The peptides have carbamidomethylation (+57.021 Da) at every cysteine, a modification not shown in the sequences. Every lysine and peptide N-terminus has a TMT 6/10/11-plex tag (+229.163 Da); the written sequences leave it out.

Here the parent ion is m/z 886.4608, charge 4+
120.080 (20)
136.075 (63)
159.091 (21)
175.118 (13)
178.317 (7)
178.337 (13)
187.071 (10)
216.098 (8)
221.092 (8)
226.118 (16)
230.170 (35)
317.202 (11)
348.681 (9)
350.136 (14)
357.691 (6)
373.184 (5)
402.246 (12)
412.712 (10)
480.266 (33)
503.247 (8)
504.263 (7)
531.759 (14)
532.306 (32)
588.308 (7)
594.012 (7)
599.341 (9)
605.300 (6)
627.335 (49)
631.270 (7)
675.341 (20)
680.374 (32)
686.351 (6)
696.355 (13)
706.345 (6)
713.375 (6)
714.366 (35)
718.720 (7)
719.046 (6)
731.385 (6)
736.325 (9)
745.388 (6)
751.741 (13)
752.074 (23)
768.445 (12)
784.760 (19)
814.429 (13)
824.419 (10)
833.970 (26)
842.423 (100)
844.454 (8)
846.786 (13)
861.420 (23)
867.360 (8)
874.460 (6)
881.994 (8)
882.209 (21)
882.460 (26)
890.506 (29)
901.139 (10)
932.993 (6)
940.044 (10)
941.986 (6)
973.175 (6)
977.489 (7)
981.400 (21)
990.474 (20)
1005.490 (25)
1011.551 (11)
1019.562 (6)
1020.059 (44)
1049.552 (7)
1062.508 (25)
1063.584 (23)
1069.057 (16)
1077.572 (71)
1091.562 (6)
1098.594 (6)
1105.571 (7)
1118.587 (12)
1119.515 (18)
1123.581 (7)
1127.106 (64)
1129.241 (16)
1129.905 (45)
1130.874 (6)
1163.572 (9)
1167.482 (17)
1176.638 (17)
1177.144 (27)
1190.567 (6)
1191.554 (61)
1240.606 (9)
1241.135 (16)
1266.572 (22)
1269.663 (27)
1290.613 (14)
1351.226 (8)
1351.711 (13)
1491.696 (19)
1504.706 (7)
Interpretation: SYFSQYGEVVDCVIMKDKTTNQSR
Reliability: 99%
Modified residues: only the fixed ones; Mass error: -0.4 ppm; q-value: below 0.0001; Protein match: DAZ-associated protein 1 (DAZAP1, Q96EP5); Taxon: Homo sapiens; Observed mass: 3541.814 Da; Order not fixed by the main ion series: K16-D17, T20-S23
Explained peaks: 120.08 is Imm-F, 136.08 is Imm-Y, 175.12 is y1, 187.07 is GE internal, 216.10 is SQ internal, 221.09 is YG internal, 230.17 is tag ion, 317.20 is b1, 350.14 is YGE internal, 373.18 is y3-NH3, 480.27 is b2, 532.31 is y7++, 594.01 is y11+++, 599.34 is a3, 605.30 is y5, 627.34 is b3, 680.37 is y13+++, 696.36 is b4-H2O, 706.35 is y6, 714.37 is b4, 718.72 is y14+++, 751.74 is y15+++, 752.07 is y15+++ isotope, 768.45 is y9++, 784.76 is y16+++, 814.43 is a5, 824.42 is b5-H2O, 833.97 is y10++, 842.42 is b5, 846.79 is y18+++, 881.99 is y11-NH3++, 882.21 is precursor-NH3++++, 882.46 is precursor-NH3++++ isotope, 890.51 is y11++, 901.14 is y19+++, 940.04 is y12++, 977.49 is a6, 1005.49 is b6, 1011.55 is y13-NH3++, 1020.06 is y13++, 1062.51 is b7, 1069.06 is y14-NH3++, 1077.57 is y14++, 1118.59 is y15-NH3++, 1123.58 is b23+++, 1127.11 is y15++, 1176.64 is y16++, 1177.14 is y16++ isotope, 1191.55 is b8, 1240.61 is b17++, 1269.66 is y18++, 1290.61 is b9, 1504.71 is b11

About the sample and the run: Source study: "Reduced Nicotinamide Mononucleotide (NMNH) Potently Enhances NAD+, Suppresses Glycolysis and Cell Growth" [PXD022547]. The sample is from Homo sapiens. Recorded for this sample: material: cultured cells. Protease: trypsin. Run on Orbitrap Fusion Lumos, fragmented with HCD.